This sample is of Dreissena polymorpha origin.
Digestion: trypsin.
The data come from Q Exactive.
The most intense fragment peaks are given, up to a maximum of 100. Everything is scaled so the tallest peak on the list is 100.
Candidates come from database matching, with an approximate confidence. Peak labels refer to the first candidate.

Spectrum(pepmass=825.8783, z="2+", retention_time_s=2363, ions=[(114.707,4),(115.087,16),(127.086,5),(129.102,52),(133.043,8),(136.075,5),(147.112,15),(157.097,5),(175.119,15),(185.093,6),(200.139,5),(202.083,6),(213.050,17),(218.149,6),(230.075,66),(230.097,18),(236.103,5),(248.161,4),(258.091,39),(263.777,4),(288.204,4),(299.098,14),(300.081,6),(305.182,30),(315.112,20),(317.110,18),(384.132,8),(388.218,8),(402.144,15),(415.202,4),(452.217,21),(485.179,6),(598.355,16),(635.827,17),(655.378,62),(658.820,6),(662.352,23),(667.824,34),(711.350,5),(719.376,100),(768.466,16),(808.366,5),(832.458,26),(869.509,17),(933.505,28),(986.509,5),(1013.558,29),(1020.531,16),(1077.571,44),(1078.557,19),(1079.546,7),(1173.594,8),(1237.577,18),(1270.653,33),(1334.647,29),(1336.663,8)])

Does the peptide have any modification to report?
Yes, specifically carbamidomethylation on C5 and oxidation on M13.

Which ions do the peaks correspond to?
147.11	y1
218.15	y2
305.18	y3
452.22	y4
662.35	y6
719.38	y7
832.46	y8
933.51	y9
1020.53	y10
1077.57	y11
1237.58	y12
1334.65	y13
667.82	y13^2+
711.35	y14^2+
230.08	b2
317.11	b3
129.10	y1-H2O
200.14	y2-H2O
388.22	y4-CH4SO
598.36	y6-CH4SO
655.38	y7-CH4SO
869.51	y9-CH4SO
1013.56	y11-CH4SO
1173.59	y12-CH4SO
635.83	y13-CH4SO^2+
658.82	y13-H2O^2+
213.05	b2-NH3
299.10	b3-H2O
300.08	b3-NH3
202.08	a2
157.10	internal SP-CO
185.09	internal SP
230.10	internal PC[Carbamidomethyl]-CO
258.09	internal PC[Carbamidomethyl]
315.11	internal PC[Carbamidomethyl]G
402.14	internal SPC[Carbamidomethyl]G
415.20	internal GPIM[Oxidation]
133.04	C(cam) immonium

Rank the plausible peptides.
NDSPC[Carbamidomethyl]GSTIGPIM[Oxidation]SAK (0.99)

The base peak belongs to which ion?
That's y7 at m/z 719.376, in other words the last 7 residues (GPIMSAK), charge 1+.

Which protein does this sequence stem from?
Aspartyl aminopeptidase (DPMN_074403, A0A9D3YJQ0), residues 405 to 420.

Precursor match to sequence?
With a calculated m/z of 825.8767, the error comes to +1.9 ppm.